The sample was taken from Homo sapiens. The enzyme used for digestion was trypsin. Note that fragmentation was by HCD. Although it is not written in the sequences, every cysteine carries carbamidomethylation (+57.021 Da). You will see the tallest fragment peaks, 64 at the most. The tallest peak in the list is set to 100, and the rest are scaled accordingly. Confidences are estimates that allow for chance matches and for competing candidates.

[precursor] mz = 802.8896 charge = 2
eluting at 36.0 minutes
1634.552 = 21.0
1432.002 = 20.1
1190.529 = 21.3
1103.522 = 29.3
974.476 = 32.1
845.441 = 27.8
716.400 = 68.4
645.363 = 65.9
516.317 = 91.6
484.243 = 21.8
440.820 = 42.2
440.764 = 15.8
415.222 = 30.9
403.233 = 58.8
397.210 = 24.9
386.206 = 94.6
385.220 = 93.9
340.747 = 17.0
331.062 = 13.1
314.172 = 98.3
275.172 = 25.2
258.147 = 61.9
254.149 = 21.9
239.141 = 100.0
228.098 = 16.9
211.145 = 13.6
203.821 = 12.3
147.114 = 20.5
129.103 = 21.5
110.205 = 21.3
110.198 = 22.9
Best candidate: (ac)-TLGTSEEEAELQQK [99%]
Chemical formula: C66H109N17O29 | Share of listed intensity explained: 79% | Bond coverage: 11 of 13 | Organism: Homo sapiens
Annotated peaks:
129.103,y(1)-H2O+
147.114,y(1)+
239.141,b(2)-H2O+
258.147,y(2)-NH3+
275.172,y(2)+
314.172,b(3)+
385.220,y(3)-H2O+
386.206,y(3)-NH3+
397.210,b(4)-H2O+
403.233,y(3)+
415.222,b(4)+
484.243,b(5)-H2O+
516.317,y(4)+
645.363,y(5)+
716.400,y(6)+
845.441,y(7)+
974.476,y(8)+
1103.522,y(9)+